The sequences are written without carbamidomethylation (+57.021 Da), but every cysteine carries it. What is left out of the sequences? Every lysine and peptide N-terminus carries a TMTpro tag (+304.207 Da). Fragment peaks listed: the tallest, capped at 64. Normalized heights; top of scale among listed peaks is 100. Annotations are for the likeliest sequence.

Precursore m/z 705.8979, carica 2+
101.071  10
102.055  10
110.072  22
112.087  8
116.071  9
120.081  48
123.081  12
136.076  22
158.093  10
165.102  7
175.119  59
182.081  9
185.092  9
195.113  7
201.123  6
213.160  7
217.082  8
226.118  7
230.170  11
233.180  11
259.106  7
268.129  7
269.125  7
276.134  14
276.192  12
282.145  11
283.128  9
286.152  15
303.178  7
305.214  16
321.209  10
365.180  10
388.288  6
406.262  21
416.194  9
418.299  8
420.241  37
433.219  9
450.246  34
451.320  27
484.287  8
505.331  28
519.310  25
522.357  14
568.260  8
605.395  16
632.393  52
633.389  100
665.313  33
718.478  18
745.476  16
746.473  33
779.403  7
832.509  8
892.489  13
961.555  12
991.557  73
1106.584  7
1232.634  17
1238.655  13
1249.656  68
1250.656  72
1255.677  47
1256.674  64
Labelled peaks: y1 +R (175.119), y2 +Q (303.178), y3 +F (450.246), y6 +ISE (779.403), y7 +L (892.489), y8 +V (991.557), b1 +D (420.241), b2 +V (519.310), b3 +L (632.393), b4 +I (745.476), b5 +S (832.509), b6 +E (961.555), y1-NH3 (158.093), y2-NH3 (286.152), y3-NH3 (433.219), imm Q (101.071), imm E (102.055), imm R-NH3 (112.087), imm F (120.081), intact tag (305.214)
Putative IDs:
#1 DVLISEFQR (prob. 99%)
Molecular formula: C57[13C]7H104N14[15N]2O19 | Monoisotopic mass: 1409.7839 Da | Intensity explained: 36% | Taxon: Homo sapiens | Observed mass: 1409.781 Da

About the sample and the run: The origin of the sample is Homo sapiens. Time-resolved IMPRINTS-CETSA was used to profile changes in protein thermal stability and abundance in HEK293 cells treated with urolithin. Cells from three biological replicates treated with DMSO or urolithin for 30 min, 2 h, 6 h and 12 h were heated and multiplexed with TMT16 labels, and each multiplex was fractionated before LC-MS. Sample details: strain: HEK293; material: cells; fraction: 8. Proteins were digested with trypsin. The instrument in this experiment was Q Exactive; ions were fragmented by HCD.